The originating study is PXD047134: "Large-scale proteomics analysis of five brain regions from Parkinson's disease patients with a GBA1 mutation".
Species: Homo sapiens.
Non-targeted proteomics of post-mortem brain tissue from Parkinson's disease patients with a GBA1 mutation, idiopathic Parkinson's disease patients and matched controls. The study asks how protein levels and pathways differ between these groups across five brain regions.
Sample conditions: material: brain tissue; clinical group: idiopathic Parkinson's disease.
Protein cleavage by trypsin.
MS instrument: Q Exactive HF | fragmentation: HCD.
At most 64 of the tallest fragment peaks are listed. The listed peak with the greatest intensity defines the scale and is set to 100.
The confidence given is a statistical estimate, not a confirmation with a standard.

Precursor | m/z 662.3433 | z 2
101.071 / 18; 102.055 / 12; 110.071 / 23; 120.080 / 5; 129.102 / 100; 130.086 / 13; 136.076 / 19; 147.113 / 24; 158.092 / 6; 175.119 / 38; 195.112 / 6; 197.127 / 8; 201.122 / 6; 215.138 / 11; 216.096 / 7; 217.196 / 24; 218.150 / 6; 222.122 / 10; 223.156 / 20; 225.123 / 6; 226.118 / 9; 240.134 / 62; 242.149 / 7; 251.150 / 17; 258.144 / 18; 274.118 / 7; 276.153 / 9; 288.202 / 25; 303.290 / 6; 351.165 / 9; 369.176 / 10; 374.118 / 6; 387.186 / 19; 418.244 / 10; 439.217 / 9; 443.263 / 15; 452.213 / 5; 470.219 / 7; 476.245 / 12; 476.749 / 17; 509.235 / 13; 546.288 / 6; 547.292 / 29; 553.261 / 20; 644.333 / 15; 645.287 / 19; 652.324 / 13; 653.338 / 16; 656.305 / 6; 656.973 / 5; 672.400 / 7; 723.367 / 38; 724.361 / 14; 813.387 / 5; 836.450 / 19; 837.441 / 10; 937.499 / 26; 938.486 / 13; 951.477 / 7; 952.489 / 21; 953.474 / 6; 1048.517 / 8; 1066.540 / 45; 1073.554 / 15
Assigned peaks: 147.113 y1 +K, 276.153 y2 +E, 439.217 y3 +Y, 553.261 y4 +N, 652.324 y5 +V, 723.367 y6 +A, 836.450 y7 +L, 937.499 y8 +T, 1066.540 y9 +E, 258.144 b2 +EK, 387.186 b3 +E, 1048.517 b9, 129.102 y1-18, 130.086 y1-17, 240.134 b2-18, 369.176 b3-18, 470.219 b4-18, 102.055 a1, 653.338 precursor-18(2+), 136.076 imm(Y)
Potential peptides:
1. EKETLAVNYEK (confidence 99%)
Modifications: none
Chemical formula: C58H94N14O21
Monoisotopic mass: 1322.6718 Da
Precursor mass error: +0.2 ppm
Share of listed intensity explained: 48%
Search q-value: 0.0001